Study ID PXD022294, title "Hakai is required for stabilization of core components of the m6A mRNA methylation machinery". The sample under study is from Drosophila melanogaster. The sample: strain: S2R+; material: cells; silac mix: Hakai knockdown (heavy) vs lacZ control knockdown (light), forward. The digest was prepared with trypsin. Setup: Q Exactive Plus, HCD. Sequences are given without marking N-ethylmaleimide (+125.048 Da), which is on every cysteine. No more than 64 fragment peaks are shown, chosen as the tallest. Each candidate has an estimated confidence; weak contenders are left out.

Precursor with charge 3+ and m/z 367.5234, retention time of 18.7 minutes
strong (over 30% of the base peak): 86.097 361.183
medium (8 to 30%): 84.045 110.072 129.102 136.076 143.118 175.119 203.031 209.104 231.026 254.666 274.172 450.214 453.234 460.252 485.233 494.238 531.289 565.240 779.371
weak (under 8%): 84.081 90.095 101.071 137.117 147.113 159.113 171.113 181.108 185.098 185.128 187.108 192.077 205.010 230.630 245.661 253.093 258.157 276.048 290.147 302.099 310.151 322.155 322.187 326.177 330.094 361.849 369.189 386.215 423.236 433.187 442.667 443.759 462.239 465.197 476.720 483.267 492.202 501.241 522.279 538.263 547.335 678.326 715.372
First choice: IAHTLDQM[Oxidation]R
Certainty: 0.99
Modified residues: oxidation on M8; Molecular formula: C45H77N15O15S; Calculated mass: 1099.5444 Da; Precursor error: +3.6 ppm; Intensity explained: 41%; Backbone bonds with an ion: 8 of 8; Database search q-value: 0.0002; Observed mass: 1099.548 Da; Order not fixed by the main ion series: none
Matched peaks:
ion	m/z
immonium L/I	86.097
immonium H	110.072
y1	175.119
y8-H2O++	485.233
y8++	494.238
immonium Q-NH3	84.045
y6	779.371
y3	450.214
y4	565.240
y2	322.155
y4-CH4SO	501.241
y3-CH4SO	386.215
y3-NH3	433.187
AHT internal	310.151
y8-CH4SO++	462.239
y6-CH4SO	715.372
b4	423.236
b3	322.187
y2-CH4SO	258.157
b6++	326.177
b2	185.128
p-NH3+++	361.849
immonium Q	101.071
y5	678.326